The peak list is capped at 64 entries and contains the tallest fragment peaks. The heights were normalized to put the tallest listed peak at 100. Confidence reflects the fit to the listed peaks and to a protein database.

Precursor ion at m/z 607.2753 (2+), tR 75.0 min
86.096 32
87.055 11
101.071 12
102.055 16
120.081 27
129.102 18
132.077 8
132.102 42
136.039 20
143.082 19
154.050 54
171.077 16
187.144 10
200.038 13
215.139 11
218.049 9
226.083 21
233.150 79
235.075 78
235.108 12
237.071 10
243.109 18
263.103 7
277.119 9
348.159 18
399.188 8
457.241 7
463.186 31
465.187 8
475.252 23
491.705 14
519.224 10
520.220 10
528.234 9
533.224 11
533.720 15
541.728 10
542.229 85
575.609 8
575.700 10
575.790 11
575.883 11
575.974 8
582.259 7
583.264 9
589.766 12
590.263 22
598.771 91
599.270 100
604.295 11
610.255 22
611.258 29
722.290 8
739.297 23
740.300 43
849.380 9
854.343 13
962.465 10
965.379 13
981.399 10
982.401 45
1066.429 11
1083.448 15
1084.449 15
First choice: SM[Oxidation]LDFENQTL
Conf.: 0.99
Theoretical neutral mass: 1212.5333 Da; Error: +2.3 ppm; Intensity explained: 36%; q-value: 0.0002; Protein match: Caprin-1 (CAPRIN1, Q14444); Residues: 376-385; Organism: Homo sapiens; Precursor neutral mass: 1212.536 Da; Residues the ladder does not order: S1-M2, N7-Q8
Ion assignments:
ion	m/z
y1	132.102
y2	233.150
y4	475.252
y5	604.295
b2	235.075
b3	348.159
b4	463.186
b5	610.255
b6	739.297
b8	981.399
y2-H2O	215.139
y4-H2O	457.241
b2-CH4SO	171.077
b4-CH4SO	399.188
a5	582.259
int FENQ	519.224
immonium L/I	86.096
immonium N	87.055
immonium Q	101.071
immonium E	102.055
immonium F	120.081

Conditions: The sample is from Homo sapiens. Sample conditions: run type: fraction series; strain: SK-N-MC expressing HLA-A*02:01; material: cells; health: Ewing sarcoma; treatment: interferon gamma; dose: 100 IU/mL; time: 24 h; extract: HLA class I peptides (bb7.2 immunoprecipitation); fraction: 5. No digest: the peptides were measured without adding a protease. Which instrument and fragmentation? Orbitrap Fusion and HCD.